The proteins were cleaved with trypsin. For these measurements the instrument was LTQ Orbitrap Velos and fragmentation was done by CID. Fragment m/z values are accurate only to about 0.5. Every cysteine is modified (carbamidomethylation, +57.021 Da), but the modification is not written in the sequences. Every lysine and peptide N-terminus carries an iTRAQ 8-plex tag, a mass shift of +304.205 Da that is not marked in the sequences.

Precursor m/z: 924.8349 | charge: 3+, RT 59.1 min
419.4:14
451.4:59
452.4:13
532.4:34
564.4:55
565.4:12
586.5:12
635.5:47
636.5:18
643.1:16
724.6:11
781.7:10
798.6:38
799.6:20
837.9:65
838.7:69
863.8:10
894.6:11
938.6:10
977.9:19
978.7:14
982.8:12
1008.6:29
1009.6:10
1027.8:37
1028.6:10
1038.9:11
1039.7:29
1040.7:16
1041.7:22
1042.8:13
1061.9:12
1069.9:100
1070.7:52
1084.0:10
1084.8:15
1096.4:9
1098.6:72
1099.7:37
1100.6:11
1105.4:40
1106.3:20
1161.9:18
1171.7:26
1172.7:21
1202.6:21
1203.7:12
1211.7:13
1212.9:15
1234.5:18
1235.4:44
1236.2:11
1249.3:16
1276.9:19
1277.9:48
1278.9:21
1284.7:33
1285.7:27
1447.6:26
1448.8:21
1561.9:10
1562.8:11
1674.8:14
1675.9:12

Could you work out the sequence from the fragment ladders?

Precursor m/z = 924.8349, charge = 3+, neutral mass = 2771.483 Da.

y ions in order from the C-terminus, measured from water plus a proton (19.018):
y1 451.4: +432.4 = K(+304.21)
y2 564.4: +113.0 = L/I
y3 635.5: +71.1 = A
y4 798.6: +163.1 = Y
y6 1041.7: +243.1 = perhaps D + Q, or E + N, or G + W, or R + S (order unknown)
y7 1098.6: +56.9 = G
y8 1211.7: +113.1 = L/I
What is left from the last y ion to MH+: 1560.8 = a stretch of undetermined residues

b series read N-terminus first; origin at a proton (1.007):
b1 419.4: +418.4 = N with the terminal +304.21
b2 532.4: +113.0 = L/I
b(n) 1008.6: +476.2 = a stretch of undetermined residues
b(n) 1171.7: +163.1 = Y
b(n) 1284.7: +113.0 = L/I
b(n) 1447.6: +162.9 = Y
b(n) 1561.9: +114.3 = N
b(n) 1674.8: +112.9 = L/I

That gives NL[gap 476.2]YLYNLG[gap 243.1]YALK; these steps do not settle the rest. Each L may be isoleucine.

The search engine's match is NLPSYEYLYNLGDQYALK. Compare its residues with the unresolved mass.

PSYE accounts for the 476.2 gap (calc. 476.191).
DQ accounts for the 243.1 gap (calc. 243.086).
The peptide's calculated mass is 2771.463 Da.

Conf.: fairly confident, 90%
Peak labels: {"b(1)": 419.4, "y(1)": 451.4, "y(1) 13C": 452.4, "b(2)": 532.4, "y(2)": 564.4, "y(2) 13C": 565.4, "b(7)^2": 586.5, "y(3)": 635.5, "y(3) 13C": 636.5, "b(8)^2": 643.1, "b(9)^2": 724.6, "b(10)^2": 781.7, "y(4)": 798.6, "y(4) 13C": 799.6, "b(11)^2": 837.9, "y(13)-H2O^2": 938.6, "b(6)": 1008.6, "b(6) 13C": 1009.6, "y(6)": 1041.7, "y(6) 13C": 1042.8, "b(15)^2": 1069.9, "y(7)": 1098.6, "y(7) 13C": 1099.7, "b(16)^2": 1105.4, "b(17)^2": 1161.9, "b(7)": 1171.7, "b(7) 13C": 1172.7, "y(8)": 1211.7, "b(8)": 1284.7, "b(8) 13C": 1285.7, "b(9)": 1447.6, "b(9) 13C": 1448.8, "b(10)": 1561.9, "b(10) 13C": 1562.8, "b(11)": 1674.8, "b(11) 13C": 1675.9}